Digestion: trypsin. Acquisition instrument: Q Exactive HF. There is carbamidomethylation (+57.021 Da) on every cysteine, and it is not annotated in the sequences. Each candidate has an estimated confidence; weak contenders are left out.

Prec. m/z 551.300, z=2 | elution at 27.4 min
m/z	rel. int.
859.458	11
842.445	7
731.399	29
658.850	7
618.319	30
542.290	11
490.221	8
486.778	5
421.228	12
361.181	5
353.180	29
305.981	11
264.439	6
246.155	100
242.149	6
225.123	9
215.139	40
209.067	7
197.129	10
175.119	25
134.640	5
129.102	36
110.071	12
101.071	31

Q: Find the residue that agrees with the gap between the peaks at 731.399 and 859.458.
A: Gap 128.059: glutamine (Q), residue mass 128.059.

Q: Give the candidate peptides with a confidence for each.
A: ELQLKEDAR (0.99)

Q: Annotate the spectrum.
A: 101.071 [immonium Q], 175.119 [y1], 215.139 [a2], 225.123 [b2-H2O], 242.149 [int. LQ], 246.155 [y2], 353.180 [b3-H2O], 361.181 [y3], 421.228 [y7-H2O^2], 486.778 [y8^2], 490.221 [y4], 542.290 [p-H2O^2], 618.319 [y5], 731.399 [y6], 842.445 [y7-NH3], 859.458 [y7]